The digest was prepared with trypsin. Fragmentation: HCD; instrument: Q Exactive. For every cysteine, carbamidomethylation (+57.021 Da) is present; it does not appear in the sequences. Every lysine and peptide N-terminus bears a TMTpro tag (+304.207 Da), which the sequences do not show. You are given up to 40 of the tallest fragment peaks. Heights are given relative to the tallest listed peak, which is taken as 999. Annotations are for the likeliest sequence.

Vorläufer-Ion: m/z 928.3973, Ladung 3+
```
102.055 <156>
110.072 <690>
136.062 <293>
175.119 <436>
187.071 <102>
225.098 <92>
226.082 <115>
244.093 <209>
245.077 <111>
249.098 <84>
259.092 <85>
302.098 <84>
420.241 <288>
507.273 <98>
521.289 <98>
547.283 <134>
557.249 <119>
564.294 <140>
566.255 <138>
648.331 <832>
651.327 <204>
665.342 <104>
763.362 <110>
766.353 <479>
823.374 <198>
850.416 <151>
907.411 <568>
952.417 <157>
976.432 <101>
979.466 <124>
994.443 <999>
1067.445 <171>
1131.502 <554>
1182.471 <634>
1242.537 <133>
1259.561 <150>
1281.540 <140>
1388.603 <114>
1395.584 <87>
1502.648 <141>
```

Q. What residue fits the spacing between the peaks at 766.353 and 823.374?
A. Spacing 57.021 -> glycine (G), residue mass 57.021.

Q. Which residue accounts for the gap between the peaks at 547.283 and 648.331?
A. Subtraction gives 101.048, which matches the residue mass of threonine (T) (101.048).

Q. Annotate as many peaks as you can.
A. 175.119: y1 +R; 547.283: y5; 648.331: y6 +T; 763.362: y7 +D; 907.411: y9 +GS; 994.443: y10 +S; 1131.502: y11 +H; 566.255: y11^2; 1259.561: y12 +Q; 1388.603: y13 +E; 1502.648: y14 +N; 420.241: b1 +D; 507.273: b2 +S; 564.294: b3 +G; 651.327: b4 +S; 766.353: b5 +D; 823.374: b6 +G; 952.417: b7 +E; 1067.445: b8 +D; 1182.471: b9 +D; 1281.540: b10 +V; 1395.584: b11 +N; 976.432: y10-H2O; 557.249: y11-H2O^2; 1242.537: y12-NH3; 187.071: int(GE); 225.098: int(HS); 226.082: int(NE-H2O); 244.093: int(NE); 245.077: int(ED); 302.098: int(DGE); 102.055: E immonium; 110.072: H immonium

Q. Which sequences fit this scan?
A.
- DSGSDGEDDVNEQHSGSDTGSVER [confident, 99%]

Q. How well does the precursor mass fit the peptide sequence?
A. Against the calculated m/z of 928.3980, the error is -0.8 ppm.

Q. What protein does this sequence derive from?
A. Protein IWS1 homolog (IWS1, Q96ST2), residues 24 to 47.

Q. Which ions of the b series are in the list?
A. b1, b2, b3, b4, b5, b6, b7, b8, b9, b10 and b11.

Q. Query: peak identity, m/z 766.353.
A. The ion b5 accounts for m/z 766.353: the first 5 residues (DSGSD), charge 1+.